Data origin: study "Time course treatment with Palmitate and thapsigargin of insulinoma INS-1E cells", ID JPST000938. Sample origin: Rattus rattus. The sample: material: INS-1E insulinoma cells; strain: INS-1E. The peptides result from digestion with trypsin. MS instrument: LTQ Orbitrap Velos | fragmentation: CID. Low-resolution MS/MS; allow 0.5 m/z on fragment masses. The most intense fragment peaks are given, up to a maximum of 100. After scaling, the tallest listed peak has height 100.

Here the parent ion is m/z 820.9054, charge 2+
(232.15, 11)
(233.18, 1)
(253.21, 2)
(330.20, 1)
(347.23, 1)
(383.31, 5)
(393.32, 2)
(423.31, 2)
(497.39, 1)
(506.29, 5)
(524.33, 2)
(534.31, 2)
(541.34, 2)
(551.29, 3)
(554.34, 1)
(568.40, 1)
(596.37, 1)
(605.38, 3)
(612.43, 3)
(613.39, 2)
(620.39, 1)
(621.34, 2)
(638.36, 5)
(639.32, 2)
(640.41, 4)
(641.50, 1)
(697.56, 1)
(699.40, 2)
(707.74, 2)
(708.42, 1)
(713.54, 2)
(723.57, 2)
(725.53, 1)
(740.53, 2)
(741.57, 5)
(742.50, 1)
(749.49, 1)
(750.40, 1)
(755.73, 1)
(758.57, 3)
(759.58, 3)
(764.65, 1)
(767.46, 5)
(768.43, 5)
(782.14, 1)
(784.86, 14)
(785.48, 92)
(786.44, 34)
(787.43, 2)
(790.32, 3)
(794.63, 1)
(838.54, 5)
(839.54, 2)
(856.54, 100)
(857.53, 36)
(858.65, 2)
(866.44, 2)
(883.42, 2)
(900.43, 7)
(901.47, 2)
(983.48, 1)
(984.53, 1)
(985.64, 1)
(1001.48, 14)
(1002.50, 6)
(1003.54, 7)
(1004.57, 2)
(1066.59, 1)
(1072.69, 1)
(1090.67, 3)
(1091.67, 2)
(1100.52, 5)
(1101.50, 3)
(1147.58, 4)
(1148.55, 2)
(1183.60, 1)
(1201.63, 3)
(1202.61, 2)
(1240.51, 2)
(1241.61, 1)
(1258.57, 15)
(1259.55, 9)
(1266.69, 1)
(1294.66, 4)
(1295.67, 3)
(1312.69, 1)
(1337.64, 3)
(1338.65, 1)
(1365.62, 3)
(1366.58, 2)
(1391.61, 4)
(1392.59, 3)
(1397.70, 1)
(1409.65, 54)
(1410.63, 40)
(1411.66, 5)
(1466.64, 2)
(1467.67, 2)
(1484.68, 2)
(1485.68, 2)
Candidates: {"[Acetyl]-ALRGTVTDFSGFDGR": 0.99}
Mods: acetylation on the N-terminus
Elemental formula: C71H109N21O24
Error: +0.5 ppm
Backbone bonds with an ion: 12 of 14
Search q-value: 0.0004
Source protein: Annexin A5 (Anxa5, P14668)
Observed mass: 1639.796 Da
Stretches of unproven order: A1-R3
Fragment ions: y2 at 232.15, b3 at 383.31, b4-NH3 at 423.31, y5 at 551.29, a6 at 612.43, y6 at 638.36, y6 iso1 at 639.32, b6 at 640.41, b6 iso1 at 641.50, b7 at 741.57, b7 iso1 at 742.50, y7-H2O at 767.46, y7-NH3 at 768.43, y7 at 785.48, y7 iso1 at 786.44, b8-H2O at 838.54, b8 at 856.54, b8 iso1 at 857.53, y8-NH3 at 883.42, y8 at 900.43, y8 iso1 at 901.47, y9 at 1001.48, y9 iso1 at 1002.50, b9 at 1003.54, b9 iso1 at 1004.57, b10 at 1090.67, b10 iso1 at 1091.67, y10 at 1100.52, y10 iso1 at 1101.50, b11 at 1147.58, b11 iso1 at 1148.55, y11 at 1201.63, y11 iso1 at 1202.61, y12 at 1258.57, y12 iso1 at 1259.55, b12 at 1294.66, b12 iso1 at 1295.67, b13-H2O at 1391.61, b13 at 1409.65, b13 iso1 at 1410.63, b14 at 1466.64, b14 iso1 at 1467.67